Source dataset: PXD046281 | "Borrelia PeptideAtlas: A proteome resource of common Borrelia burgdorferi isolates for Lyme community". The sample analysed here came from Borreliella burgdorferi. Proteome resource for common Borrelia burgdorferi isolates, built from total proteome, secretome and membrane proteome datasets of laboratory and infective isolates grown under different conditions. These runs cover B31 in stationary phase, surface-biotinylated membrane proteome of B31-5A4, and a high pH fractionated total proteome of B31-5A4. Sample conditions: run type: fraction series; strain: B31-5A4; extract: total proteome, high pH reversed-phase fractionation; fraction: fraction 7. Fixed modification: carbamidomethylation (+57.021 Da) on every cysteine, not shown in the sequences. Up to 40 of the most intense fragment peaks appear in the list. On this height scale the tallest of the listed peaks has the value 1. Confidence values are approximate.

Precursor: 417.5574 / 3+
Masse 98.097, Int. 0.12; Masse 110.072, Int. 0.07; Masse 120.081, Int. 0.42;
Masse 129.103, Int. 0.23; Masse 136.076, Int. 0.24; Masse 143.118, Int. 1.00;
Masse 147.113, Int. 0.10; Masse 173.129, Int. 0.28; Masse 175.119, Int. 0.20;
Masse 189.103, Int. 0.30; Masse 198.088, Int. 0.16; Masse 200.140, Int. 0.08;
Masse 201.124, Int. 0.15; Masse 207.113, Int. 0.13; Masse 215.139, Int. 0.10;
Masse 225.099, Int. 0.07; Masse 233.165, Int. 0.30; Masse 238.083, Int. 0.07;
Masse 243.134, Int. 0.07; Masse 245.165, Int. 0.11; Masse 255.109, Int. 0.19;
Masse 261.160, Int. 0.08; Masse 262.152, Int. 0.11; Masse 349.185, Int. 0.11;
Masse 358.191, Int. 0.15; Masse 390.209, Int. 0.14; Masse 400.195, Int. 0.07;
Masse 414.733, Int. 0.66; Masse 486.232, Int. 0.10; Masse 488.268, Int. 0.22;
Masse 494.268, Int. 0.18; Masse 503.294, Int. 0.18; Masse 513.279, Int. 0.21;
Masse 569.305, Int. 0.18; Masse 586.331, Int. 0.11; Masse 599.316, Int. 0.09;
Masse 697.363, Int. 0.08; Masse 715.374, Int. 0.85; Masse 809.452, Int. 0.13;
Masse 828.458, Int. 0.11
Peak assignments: none made
Putative peptide: no confident match
Observed mass: 1249.650 Da